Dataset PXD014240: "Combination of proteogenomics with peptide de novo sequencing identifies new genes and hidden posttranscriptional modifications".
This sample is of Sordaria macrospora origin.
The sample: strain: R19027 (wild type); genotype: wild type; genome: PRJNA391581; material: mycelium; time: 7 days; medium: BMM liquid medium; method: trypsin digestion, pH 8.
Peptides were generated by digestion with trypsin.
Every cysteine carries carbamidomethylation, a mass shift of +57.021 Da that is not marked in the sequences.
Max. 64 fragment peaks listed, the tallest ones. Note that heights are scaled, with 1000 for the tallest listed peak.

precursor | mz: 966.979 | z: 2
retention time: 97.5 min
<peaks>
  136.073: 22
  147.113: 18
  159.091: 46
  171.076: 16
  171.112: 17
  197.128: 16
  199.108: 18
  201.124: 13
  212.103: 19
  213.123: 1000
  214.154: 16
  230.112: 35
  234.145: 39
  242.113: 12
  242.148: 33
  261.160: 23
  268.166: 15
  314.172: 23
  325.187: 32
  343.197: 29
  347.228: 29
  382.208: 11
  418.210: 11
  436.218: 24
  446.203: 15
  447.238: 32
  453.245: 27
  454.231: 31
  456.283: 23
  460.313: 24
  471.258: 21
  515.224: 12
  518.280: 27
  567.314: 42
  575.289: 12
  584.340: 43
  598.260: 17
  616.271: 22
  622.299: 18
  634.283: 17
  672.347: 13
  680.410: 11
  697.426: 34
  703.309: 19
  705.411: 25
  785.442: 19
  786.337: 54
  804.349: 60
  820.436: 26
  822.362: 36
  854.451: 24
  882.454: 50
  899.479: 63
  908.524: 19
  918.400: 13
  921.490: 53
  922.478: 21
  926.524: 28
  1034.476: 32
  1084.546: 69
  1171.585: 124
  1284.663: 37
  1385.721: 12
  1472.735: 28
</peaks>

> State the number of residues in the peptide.
The peptide is 19 residues long.

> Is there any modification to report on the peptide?
No reportable modification.

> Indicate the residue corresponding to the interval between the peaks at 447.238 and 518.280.
The two peaks differ by 71.042; this matches alanine (A), residue mass 71.037.

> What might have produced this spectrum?
IFWAGPLNPGSGFSTSTPP
Confidence: 99%

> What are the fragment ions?
213.123 (y2), 314.172 (y3), 1034.476 (y11), 261.160 (b2), 447.238 (b3), 518.280 (b4), 575.289 (b5), 672.347 (b6), 785.442 (b7), 899.479 (b8), 882.454 (b8-NH3), 171.112 (internal TP-CO), 199.108 (internal TP), 212.103 (internal NP), 242.113 (internal PGS), 268.166 (internal GPL), 325.187 (internal PLN), 382.208 (internal GPLN), 446.203 (internal PGSGF), 159.091 (imm W)